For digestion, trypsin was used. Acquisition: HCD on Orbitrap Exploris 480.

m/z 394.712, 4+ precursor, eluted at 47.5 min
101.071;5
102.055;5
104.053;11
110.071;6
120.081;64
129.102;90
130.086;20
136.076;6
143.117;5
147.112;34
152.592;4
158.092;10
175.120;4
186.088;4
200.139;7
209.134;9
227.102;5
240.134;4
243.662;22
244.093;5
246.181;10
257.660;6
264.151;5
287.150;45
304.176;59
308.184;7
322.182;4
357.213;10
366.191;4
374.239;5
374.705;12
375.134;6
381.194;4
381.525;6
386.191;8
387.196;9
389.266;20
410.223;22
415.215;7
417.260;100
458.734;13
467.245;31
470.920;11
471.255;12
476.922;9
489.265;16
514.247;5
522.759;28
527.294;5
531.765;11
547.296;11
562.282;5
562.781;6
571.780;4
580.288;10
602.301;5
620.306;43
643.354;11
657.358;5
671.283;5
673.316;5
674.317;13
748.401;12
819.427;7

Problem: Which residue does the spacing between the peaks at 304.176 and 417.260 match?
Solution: It works out to 113.084, which fits leucine or isoleucine (L/I) (residue mass 113.084).

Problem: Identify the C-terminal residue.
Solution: Residue: lysine (K).

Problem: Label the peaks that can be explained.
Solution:
y1	147.11
y2	246.18
y3	374.24
y4	489.27
y5	620.31
y6	748.40
y6^2	374.71
y7^2	410.22
y8^2	467.25
y9^2	531.77
y10^2	580.29
y10^3	387.20
y12^3	476.92
b2	304.18
b2^2	152.59
b3	417.26
b3^2	209.13
b4^2	257.66
b5	643.35
b5^2	322.18
y1-H2O	129.10
y1-NH3	130.09
y3-NH3	357.21
y4-H2O	471.26
y5-H2O	602.30
y6-NH3^2	366.19
y8-NH3^2	458.73
y9-H2O^2	522.76
y10-NH3^2	571.78
b2-NH3	287.15
a3	389.27
int. NA-CO	158.09
int. NA	186.09
int. AK	200.14
int. PE	227.10
int. EN	244.09
int. MDQ	375.13
Imm-Q	101.07
Imm-E	102.06
Imm-M	104.05
Imm-F	120.08

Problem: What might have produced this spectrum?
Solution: FRLPENAKMDQVK (99%)

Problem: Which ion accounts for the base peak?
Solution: The ion b3 gives the peak at m/z 417.260; it corresponds to the first 3 residues (FRL), charge 1+.

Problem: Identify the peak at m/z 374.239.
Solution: m/z 374.239 is y3: the last 3 residues (QVK), charge 1+.

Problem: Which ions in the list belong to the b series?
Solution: b2, b3, b4 and b5.

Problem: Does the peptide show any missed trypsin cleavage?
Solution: Yes, 2: after R2 and K8.